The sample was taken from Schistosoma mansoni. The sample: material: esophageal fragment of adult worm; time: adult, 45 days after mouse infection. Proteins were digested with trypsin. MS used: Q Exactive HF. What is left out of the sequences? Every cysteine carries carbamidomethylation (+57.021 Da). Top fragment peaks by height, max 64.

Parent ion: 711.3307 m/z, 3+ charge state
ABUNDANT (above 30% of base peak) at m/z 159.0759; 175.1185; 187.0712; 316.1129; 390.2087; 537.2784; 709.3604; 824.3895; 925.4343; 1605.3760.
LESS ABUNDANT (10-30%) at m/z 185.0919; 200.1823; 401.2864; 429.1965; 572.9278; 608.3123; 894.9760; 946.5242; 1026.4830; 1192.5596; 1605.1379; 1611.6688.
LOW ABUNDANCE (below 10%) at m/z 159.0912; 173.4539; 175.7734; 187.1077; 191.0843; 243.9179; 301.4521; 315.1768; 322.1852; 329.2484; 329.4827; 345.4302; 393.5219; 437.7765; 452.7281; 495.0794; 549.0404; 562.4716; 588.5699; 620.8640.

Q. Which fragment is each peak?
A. y1 +R at 175.1185; y4 +GSA at 390.2087; y5 +F at 537.2784; y6 +A at 608.3123; y7 +T at 709.3604; y8 +D at 824.3895; y9 +T at 925.4343; y10 +T at 1026.4830; b2 +DA at 187.0712; b3 +E at 316.1129; b4 +I at 429.1965; y3-H2O at 315.1768; a2 at 159.0759; VS internal at 187.1077

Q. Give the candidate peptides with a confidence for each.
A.
1) DAEIVSMSATTTTDTAFGSAR	secure, 99%